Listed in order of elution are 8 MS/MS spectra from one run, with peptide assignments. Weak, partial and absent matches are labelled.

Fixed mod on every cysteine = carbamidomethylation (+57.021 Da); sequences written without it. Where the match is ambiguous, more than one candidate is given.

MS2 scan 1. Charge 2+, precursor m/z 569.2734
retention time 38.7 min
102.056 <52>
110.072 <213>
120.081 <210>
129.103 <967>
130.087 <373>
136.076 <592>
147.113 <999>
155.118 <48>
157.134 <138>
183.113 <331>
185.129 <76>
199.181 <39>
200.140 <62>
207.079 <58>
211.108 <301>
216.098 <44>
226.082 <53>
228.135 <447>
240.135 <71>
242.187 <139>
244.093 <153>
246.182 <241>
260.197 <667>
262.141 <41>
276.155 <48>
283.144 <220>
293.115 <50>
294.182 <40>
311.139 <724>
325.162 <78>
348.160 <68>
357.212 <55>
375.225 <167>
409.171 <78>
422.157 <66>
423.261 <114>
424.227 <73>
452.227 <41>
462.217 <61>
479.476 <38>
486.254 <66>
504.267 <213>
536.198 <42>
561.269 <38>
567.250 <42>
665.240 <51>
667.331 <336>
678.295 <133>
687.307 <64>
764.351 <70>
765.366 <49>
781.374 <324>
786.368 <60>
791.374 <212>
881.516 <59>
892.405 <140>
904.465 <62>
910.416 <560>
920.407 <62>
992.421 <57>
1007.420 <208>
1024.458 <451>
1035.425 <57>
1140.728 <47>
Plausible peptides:
* LNENYEEVK (99%)
Error: -2.4 ppm
Interpreted peaks:
102.056 <52> imm. E
110.072 <213> none
120.081 <210> none
129.103 <967> y1-H2O
130.087 <373> y1-NH3
136.076 <592> imm. Y
147.113 <999> y1
155.118 <48> none
157.134 <138> none
183.113 <331> none
185.129 <76> none
199.181 <39> none
200.140 <62> a2
207.079 <58> none
211.108 <301> b2-NH3
216.098 <44> NE-CO internal
226.082 <53> NE-H2O internal
228.135 <447> b2
240.135 <71> none
242.187 <139> none
244.093 <153> NE internal
246.182 <241> y2
260.197 <667> none
262.141 <41> none
276.155 <48> none
283.144 <220> none
293.115 <50> YE internal
294.182 <40> none
311.139 <724> none
325.162 <78> y5-H2O²⁺
348.160 <68> none
357.212 <55> y3-H2O
375.225 <167> y3
409.171 <78> none
422.157 <66> YEE internal
423.261 <114> none
424.227 <73> none
452.227 <41> none
462.217 <61> none
479.476 <38> none
486.254 <66> y4-H2O
504.267 <213> y4
536.198 <42> ENYE internal
561.269 <38> none
567.250 <42> none
665.240 <51> none
667.331 <336> y5
678.295 <133> none
687.307 <64> none
764.351 <70> y6-NH3
765.366 <49> none
781.374 <324> y6
786.368 <60> none
791.374 <212> none
881.516 <59> none
892.405 <140> y7-H2O
904.465 <62> none
910.416 <560> y7
920.407 <62> none
992.421 <57> none
1007.420 <208> none
1024.458 <451> y8
1035.425 <57> none
1140.728 <47> none

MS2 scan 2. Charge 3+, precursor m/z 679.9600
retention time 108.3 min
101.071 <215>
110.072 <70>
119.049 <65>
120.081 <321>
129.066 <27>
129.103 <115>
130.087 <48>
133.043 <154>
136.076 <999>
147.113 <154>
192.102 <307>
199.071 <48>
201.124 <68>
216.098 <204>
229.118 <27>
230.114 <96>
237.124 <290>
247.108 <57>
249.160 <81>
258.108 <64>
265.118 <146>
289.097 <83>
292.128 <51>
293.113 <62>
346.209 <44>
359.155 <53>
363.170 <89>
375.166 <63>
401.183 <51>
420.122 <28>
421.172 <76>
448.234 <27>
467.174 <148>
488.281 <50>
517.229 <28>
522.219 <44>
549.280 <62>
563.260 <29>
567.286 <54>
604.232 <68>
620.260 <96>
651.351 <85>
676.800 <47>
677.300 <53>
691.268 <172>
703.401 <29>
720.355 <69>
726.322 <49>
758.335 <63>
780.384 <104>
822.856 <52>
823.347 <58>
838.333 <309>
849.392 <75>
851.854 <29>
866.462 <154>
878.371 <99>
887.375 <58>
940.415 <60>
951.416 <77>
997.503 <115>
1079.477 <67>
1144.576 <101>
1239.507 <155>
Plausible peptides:
* YTQEYICQIFSHCCK selected as M+1 (90%)
Interpreted peaks:
101.071 <215> imm. Q
110.072 <70> imm. H
119.049 <65> none
120.081 <321> imm. F
129.066 <27> none
129.103 <115> y1-H2O
130.087 <48> y1-NH3
133.043 <154> imm. C(cam)
136.076 <999> imm. Y
147.113 <154> y1
192.102 <307> none
199.071 <48> none
201.124 <68> none
216.098 <204> none
229.118 <27> none
230.114 <96> TQ internal
237.124 <290> a2
247.108 <57> b2-H2O
249.160 <81> none
258.108 <64> QE internal
265.118 <146> b2
289.097 <83> CQ internal
292.128 <51> none
293.113 <62> EY internal
346.209 <44> none
359.155 <53> TQE internal
363.170 <89> none
375.166 <63> b3-H2O
401.183 <51> none
420.122 <28> none
421.172 <76> QEY internal
448.234 <27> none
467.174 <148> y3
488.281 <50> none
517.229 <28> none
522.219 <44> b4
549.280 <62> none
563.260 <29> none
567.286 <54> none
604.232 <68> y4
620.260 <96> y9²⁺
651.351 <85> none
676.800 <47> y10²⁺
677.300 <53> y10²⁺ iso1
691.268 <172> y5
703.401 <29> none
720.355 <69> none
726.322 <49> none
758.335 <63> y11²⁺
780.384 <104> none
822.856 <52> y12²⁺
823.347 <58> none
838.333 <309> y6
849.392 <75> none
851.854 <29> none
866.462 <154> none
878.371 <99> y13-NH3²⁺
887.375 <58> none
940.415 <60> none
951.416 <77> y7
997.503 <115> none
1079.477 <67> y8
1144.576 <101> none
1239.507 <155> y9

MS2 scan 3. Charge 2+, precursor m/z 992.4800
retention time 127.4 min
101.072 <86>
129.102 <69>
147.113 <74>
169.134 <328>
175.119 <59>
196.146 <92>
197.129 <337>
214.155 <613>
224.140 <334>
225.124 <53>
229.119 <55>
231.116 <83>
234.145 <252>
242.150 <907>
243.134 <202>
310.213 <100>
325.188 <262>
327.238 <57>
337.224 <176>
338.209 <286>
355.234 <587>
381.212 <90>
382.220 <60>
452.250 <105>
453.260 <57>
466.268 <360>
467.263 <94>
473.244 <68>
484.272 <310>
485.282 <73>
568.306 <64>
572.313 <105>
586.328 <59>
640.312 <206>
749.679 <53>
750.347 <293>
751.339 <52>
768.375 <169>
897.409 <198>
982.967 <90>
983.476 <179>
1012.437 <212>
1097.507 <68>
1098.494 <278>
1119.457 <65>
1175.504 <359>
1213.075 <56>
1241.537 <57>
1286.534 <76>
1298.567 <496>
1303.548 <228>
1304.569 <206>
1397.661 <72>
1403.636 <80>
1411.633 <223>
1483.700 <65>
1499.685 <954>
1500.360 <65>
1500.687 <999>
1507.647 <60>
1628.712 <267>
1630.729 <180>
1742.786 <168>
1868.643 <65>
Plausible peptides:
* QLIEPVQYDEQGMAFSK selected as M+1 (90%)
Interpreted peaks:
101.072 <86> a1
129.102 <69> y1-H2O
147.113 <74> y1
169.134 <328> PV-CO internal
175.119 <59> none
196.146 <92> none
197.129 <337> PV internal
214.155 <613> a2
224.140 <334> b2-H2O
225.124 <53> b2-NH3
229.119 <55> none
231.116 <83> none
234.145 <252> y2
242.150 <907> b2
243.134 <202> IE internal
310.213 <100> none
325.188 <262> PVQ internal
327.238 <57> a3
337.224 <176> b3-H2O
338.209 <286> b3-NH3
355.234 <587> b3
381.212 <90> y3
382.220 <60> none
452.250 <105> y4
453.260 <57> none
466.268 <360> b4-H2O
467.263 <94> none
473.244 <68> none
484.272 <310> b4
485.282 <73> none
568.306 <64> none
572.313 <105> none
586.328 <59> none
640.312 <206> y6
749.679 <53> none
750.347 <293> y13²⁺
751.339 <52> y7-NH3
768.375 <169> y7
897.409 <198> y8
982.967 <90> parent-H2O²⁺
983.476 <179> parent-NH3²⁺
1012.437 <212> y9
1097.507 <68> none
1098.494 <278> none
1119.457 <65> none
1175.504 <359> y10
1213.075 <56> none
1241.537 <57> none
1286.534 <76> y11-NH3
1298.567 <496> none
1303.548 <228> y11
1304.569 <206> none
1397.661 <72> none
1403.636 <80> none
1411.633 <223> none
1483.700 <65> none
1499.685 <954> y13
1500.360 <65> none
1500.687 <999> y13 iso1
1507.647 <60> none
1628.712 <267> y14
1630.729 <180> none
1742.786 <168> none
1868.643 <65> none

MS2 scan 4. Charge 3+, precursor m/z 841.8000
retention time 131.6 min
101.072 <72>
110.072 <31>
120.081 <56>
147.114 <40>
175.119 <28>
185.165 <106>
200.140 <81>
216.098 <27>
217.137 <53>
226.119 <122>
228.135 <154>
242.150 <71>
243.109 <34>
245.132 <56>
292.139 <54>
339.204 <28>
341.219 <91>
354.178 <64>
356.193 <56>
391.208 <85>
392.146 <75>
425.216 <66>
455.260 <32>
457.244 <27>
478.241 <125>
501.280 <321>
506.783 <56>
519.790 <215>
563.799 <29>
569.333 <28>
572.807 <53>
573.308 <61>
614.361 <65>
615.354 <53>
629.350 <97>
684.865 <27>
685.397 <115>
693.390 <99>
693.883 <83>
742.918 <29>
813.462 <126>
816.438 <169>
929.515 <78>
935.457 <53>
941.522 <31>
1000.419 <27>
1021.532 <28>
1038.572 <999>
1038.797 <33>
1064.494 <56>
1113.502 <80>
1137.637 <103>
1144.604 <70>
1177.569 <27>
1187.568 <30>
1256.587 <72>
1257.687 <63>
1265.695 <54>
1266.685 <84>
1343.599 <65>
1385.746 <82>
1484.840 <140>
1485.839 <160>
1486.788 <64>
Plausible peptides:
* PGHVSPLQLTNIQVPQQALPTQR selected as M+1 (90%)
Interpreted peaks:
101.072 <72> imm. Q
110.072 <31> imm. H
120.081 <56> none
147.114 <40> none
175.119 <28> y1
185.165 <106> none
200.140 <81> NI-CO internal
216.098 <27> TN internal
217.137 <53> none
226.119 <122> PQ internal
228.135 <154> NI internal
242.150 <71> LQ internal
243.109 <34> none
245.132 <56> none
292.139 <54> b3
339.204 <28> PLQ internal
341.219 <91> IQV internal
354.178 <64> PQQ internal
356.193 <56> NIQ internal
391.208 <85> b4
392.146 <75> none
425.216 <66> PQQA internal
455.260 <32> NIQV internal
457.244 <27> none
478.241 <125> b5
501.280 <321> y4
506.783 <56> b10-H2O²⁺
519.790 <215> y9²⁺
563.799 <29> b11-H2O²⁺
569.333 <28> y10²⁺
572.807 <53> b11²⁺
573.308 <61> b11²⁺ iso1
614.361 <65> y5
615.354 <53> none
629.350 <97> b12²⁺
684.865 <27> b13-NH3²⁺
685.397 <115> y6
693.390 <99> b13²⁺
693.883 <83> none
742.918 <29> b14²⁺
813.462 <126> y7
816.438 <169> b8
929.515 <78> b9
935.457 <53> none
941.522 <31> y8
1000.419 <27> none
1021.532 <28> y9-NH3
1038.572 <999> y9
1038.797 <33> none
1064.494 <56> none
1113.502 <80> none
1137.637 <103> y10
1144.604 <70> b11
1177.569 <27> none
1187.568 <30> none
1256.587 <72> none
1257.687 <63> b12
1265.695 <54> y11
1266.685 <84> none
1343.599 <65> none
1385.746 <82> b13
1484.840 <140> b14
1485.839 <160> b14 iso1
1486.788 <64> none

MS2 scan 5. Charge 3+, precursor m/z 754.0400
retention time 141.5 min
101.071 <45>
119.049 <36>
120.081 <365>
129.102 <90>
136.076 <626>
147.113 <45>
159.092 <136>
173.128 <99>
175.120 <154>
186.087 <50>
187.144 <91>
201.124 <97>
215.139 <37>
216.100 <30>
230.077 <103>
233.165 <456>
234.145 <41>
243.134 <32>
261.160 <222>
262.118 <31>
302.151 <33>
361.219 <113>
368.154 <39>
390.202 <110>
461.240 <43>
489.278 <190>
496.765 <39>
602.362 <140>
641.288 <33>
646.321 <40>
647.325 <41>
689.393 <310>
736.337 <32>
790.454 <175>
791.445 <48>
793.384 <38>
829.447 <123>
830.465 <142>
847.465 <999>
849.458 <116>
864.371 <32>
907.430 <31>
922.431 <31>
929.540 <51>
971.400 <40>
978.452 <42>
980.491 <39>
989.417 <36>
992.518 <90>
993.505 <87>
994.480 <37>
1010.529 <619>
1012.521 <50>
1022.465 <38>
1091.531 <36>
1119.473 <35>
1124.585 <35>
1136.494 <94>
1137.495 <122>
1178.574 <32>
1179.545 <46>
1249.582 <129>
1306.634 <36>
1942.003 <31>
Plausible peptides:
* FIEAGQFNDNLYGTSIQSVR selected as M+1 (90%)
Interpreted peaks:
101.071 <45> imm. Q
119.049 <36> none
120.081 <365> imm. F
129.102 <90> none
136.076 <626> imm. Y
147.113 <45> none
159.092 <136> none
173.128 <99> SI-CO internal
175.120 <154> y1
186.087 <50> GQ internal
187.144 <91> none
201.124 <97> SI internal
215.139 <37> IE-CO internal
216.100 <30> QS internal
230.077 <103> ND internal
233.165 <456> a2
234.145 <41> none
243.134 <32> IE internal
261.160 <222> b2
262.118 <31> FN internal
302.151 <33> none
361.219 <113> y3
368.154 <39> none
390.202 <110> b3
461.240 <43> b4
489.278 <190> y4
496.765 <39> y9-H2O²⁺
602.362 <140> y5
641.288 <33> none
646.321 <40> b6
647.325 <41> b6 iso1
689.393 <310> y6
736.337 <32> none
790.454 <175> none
791.445 <48> none
793.384 <38> b7
829.447 <123> y8-H2O
830.465 <142> none
847.465 <999> y8
849.458 <116> none
864.371 <32> none
907.430 <31> b8
922.431 <31> none
929.540 <51> none
971.400 <40> none
978.452 <42> none
980.491 <39> none
989.417 <36> none
992.518 <90> y9-H2O
993.505 <87> y9-NH3
994.480 <37> none
1010.529 <619> y9
1012.521 <50> none
1022.465 <38> b9
1091.531 <36> none
1119.473 <35> b10-NH3
1124.585 <35> none
1136.494 <94> b10
1137.495 <122> b10 iso1
1178.574 <32> none
1179.545 <46> none
1249.582 <129> b11
1306.634 <36> none
1942.003 <31> none

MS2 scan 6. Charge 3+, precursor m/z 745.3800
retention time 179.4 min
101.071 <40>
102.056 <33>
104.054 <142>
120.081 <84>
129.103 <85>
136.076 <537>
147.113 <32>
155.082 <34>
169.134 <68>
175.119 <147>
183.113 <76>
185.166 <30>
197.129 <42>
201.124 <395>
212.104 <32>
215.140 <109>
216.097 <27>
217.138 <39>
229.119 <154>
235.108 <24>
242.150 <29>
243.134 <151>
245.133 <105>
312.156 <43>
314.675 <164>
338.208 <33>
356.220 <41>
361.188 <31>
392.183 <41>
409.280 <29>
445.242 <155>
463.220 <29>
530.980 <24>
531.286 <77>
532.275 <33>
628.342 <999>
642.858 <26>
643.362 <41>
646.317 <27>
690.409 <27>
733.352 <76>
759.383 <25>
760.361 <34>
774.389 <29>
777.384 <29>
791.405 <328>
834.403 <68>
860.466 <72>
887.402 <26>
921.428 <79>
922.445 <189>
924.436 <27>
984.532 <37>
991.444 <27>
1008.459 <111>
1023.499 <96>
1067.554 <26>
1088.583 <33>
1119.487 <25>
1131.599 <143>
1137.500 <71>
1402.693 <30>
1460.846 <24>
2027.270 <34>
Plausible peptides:
* ELLVSALQELESSTSNSPSNK selected as M+1 (85%)
Interpreted peaks:
101.071 <40> imm. Q
102.056 <33> a1
104.054 <142> none
120.081 <84> none
129.103 <85> y1-H2O
136.076 <537> none
147.113 <32> y1
155.082 <34> none
169.134 <68> none
175.119 <147> none
183.113 <76> none
185.166 <30> none
197.129 <42> none
201.124 <395> none
212.104 <32> none
215.140 <109> a2
216.097 <27> none
217.138 <39> none
229.119 <154> none
235.108 <24> none
242.150 <29> none
243.134 <151> b2
245.133 <105> none
312.156 <43> none
314.675 <164> none
338.208 <33> b3-H2O
356.220 <41> b3
361.188 <31> none
392.183 <41> none
409.280 <29> none
445.242 <155> y4
463.220 <29> none
530.980 <24> none
531.286 <77> none
532.275 <33> y5
628.342 <999> none
642.858 <26> none
643.362 <41> none
646.317 <27> y6
690.409 <27> none
733.352 <76> y7
759.383 <25> none
760.361 <34> none
774.389 <29> none
777.384 <29> none
791.405 <328> none
834.403 <68> y8
860.466 <72> none
887.402 <26> none
921.428 <79> y9
922.445 <189> none
924.436 <27> none
984.532 <37> none
991.444 <27> y10-NH3
1008.459 <111> y10
1023.499 <96> none
1067.554 <26> none
1088.583 <33> none
1119.487 <25> y11-H2O
1131.599 <143> none
1137.500 <71> y11
1402.693 <30> none
1460.846 <24> none
2027.270 <34> none

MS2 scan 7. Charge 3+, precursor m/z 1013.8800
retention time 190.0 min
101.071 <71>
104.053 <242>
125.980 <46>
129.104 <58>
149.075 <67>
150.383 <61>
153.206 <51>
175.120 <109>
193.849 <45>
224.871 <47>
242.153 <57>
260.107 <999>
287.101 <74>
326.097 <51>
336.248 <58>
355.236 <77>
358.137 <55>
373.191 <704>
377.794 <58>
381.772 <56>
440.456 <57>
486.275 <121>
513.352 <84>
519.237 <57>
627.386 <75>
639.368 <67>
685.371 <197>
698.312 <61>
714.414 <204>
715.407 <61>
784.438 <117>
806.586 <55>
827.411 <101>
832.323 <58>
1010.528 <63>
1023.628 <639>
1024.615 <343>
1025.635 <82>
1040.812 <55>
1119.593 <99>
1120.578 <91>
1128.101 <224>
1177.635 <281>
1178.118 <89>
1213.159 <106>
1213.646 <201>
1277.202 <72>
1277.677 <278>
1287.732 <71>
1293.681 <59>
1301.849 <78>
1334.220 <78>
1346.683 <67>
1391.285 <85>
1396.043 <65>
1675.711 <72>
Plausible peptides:
* MQILQAVQTN(deam)ELAFDNAKPVISPLELR (30%)
* MQILQAVQTNELAFDN(deam)AKPVISPLELR (30%)
* MQILQAVQ(deam)TNELAFDNAKPVISPLELR (15%)
* MQILQAVQTNELAFDNAKPVISPLELR selected as M+1 (15%)
Interpreted peaks under the best match:
101.071 <71> imm. Q
104.053 <242> imm. M
125.980 <46> none
129.104 <58> none
149.075 <67> none
150.383 <61> none
153.206 <51> none
175.120 <109> y1
193.849 <45> none
224.871 <47> none
242.153 <57> none
260.107 <999> b2
287.101 <74> none
326.097 <51> none
336.248 <58> none
355.236 <77> QIL internal
358.137 <55> none
373.191 <704> b3
377.794 <58> none
381.772 <56> none
440.456 <57> none
486.275 <121> b4
513.352 <84> none
519.237 <57> none
627.386 <75> y5
639.368 <67> none
685.371 <197> b6
698.312 <61> none
714.414 <204> y6
715.407 <61> none
784.438 <117> b7
806.586 <55> none
827.411 <101> none
832.323 <58> none
1010.528 <63> none
1023.628 <639> y9
1024.615 <343> none
1025.635 <82> none
1040.812 <55> none
1119.593 <99> y20-H2O²⁺
1120.578 <91> none
1128.101 <224> none
1177.635 <281> none
1178.118 <89> y21²⁺
1213.159 <106> none
1213.646 <201> y22²⁺
1277.202 <72> none
1277.677 <278> y23²⁺
1287.732 <71> none
1293.681 <59> none
1301.849 <78> none
1334.220 <78> y24²⁺
1346.683 <67> none
1391.285 <85> none
1396.043 <65> none
1675.711 <72> none

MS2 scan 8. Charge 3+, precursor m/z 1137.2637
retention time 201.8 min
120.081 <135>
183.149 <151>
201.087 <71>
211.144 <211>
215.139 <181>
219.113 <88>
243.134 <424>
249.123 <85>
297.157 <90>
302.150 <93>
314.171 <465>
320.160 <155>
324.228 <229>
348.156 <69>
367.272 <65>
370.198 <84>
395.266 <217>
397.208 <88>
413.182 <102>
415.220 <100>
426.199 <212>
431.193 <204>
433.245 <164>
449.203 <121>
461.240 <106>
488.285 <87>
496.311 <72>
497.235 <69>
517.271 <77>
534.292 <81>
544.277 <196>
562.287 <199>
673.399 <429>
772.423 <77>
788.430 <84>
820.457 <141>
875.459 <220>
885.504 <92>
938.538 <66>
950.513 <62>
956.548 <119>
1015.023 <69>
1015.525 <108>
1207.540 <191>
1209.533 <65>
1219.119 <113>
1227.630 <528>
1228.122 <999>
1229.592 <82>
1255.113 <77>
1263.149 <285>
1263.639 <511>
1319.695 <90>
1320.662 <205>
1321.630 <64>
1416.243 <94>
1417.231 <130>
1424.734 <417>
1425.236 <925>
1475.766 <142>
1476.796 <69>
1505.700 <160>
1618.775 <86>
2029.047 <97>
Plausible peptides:
* IEAFTPLLAPAQEPVTLLGQIGCDSN(deam)GKLNNK (90%)
Error: +2.7 ppm
Interpreted peaks:
120.081 <135> imm. F
183.149 <151> PL-CO internal
201.087 <71> EA internal
211.144 <211> PL internal
215.139 <181> a2
219.113 <88> AF internal
243.134 <424> b2
249.123 <85> FT internal
297.157 <90> PAQ internal
302.150 <93> AFT-H2O internal
314.171 <465> b3
320.160 <155> AFT internal
324.228 <229> PLL internal
348.156 <69> EAF internal
367.272 <65> none
370.198 <84> none
395.266 <217> PLLA internal
397.208 <88> none
413.182 <102> none
415.220 <100> none
426.199 <212> PAQE internal
431.193 <204> none
433.245 <164> a4
449.203 <121> EAFT internal
461.240 <106> b4
488.285 <87> y4
496.311 <72> none
497.235 <69> none
517.271 <77> none
534.292 <81> a5
544.277 <196> b5-H2O
562.287 <199> b5
673.399 <429> y6
772.423 <77> b7
788.430 <84> y7
820.457 <141> none
875.459 <220> y8
885.504 <92> b8
938.538 <66> b9-H2O
950.513 <62> none
956.548 <119> b9
1015.023 <69> y19²⁺
1015.525 <108> y19²⁺ iso1
1207.540 <191> y11
1209.533 <65> none
1219.119 <113> y23-NH3²⁺
1227.630 <528> y23²⁺
1228.122 <999> y23²⁺ iso1
1229.592 <82> none
1255.113 <77> none
1263.149 <285> y24²⁺
1263.639 <511> none
1319.695 <90> y25²⁺
1320.662 <205> none
1321.630 <64> none
1416.243 <94> y27-NH3²⁺
1417.231 <130> none
1424.734 <417> y27²⁺
1425.236 <925> y27²⁺ iso1
1475.766 <142> none
1476.796 <69> none
1505.700 <160> y14
1618.775 <86> y15
2029.047 <97> y19

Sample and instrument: Species of origin: Homo sapiens. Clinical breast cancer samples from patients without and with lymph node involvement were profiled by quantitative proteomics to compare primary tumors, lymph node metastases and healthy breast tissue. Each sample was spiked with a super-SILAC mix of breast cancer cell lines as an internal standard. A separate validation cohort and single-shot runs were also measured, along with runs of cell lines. Sample conditions: strain: MCF7; material: cell line. The protease here was trypsin. Fragmentation was carried out by HCD.